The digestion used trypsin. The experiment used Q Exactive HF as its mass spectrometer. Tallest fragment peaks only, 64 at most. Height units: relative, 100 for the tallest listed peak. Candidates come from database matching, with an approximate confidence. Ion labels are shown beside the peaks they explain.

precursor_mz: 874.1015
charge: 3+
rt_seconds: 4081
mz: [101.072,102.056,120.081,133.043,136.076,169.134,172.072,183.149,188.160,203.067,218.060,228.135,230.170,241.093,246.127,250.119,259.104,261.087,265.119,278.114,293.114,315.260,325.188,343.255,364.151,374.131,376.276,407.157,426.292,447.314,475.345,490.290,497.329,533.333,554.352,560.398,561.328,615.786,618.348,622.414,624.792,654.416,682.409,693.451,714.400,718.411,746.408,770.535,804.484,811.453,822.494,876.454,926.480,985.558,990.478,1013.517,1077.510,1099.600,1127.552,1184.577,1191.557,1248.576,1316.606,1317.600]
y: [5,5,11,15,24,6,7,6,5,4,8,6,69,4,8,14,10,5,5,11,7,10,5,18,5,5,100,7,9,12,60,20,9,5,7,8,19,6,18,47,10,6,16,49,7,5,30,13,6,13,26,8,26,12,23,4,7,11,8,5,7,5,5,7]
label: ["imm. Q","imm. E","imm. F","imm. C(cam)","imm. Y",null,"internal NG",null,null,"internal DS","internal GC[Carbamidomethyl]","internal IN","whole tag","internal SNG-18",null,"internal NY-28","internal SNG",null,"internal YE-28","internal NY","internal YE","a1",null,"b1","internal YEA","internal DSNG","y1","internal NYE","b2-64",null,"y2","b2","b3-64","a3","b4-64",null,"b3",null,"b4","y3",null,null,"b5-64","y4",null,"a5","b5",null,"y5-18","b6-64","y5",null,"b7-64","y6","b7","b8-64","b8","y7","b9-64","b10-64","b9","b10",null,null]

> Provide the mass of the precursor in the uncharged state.
Computed: 2619.283 Da. Method: (m/z − 1.00728) × 3.

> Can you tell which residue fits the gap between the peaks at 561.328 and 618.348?
The peaks are 57.020 apart, matching glycine (G) with residue mass 57.021.

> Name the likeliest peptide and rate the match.
  [TMT6plex]-LM[Oxidation]AGQEDSNGC[Carbamidomethyl]INYEAFVK[TMT6plex]: 0.99

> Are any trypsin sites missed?
No.

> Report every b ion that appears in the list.
b1, b2, b3, b4, b5, b7, b8, b9 and b10.

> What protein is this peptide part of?
Myosin light chain 3 (Myl3, P09542), residues 181 to 199.

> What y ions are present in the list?
y1, y2, y3, y4, y5, y6 and y7.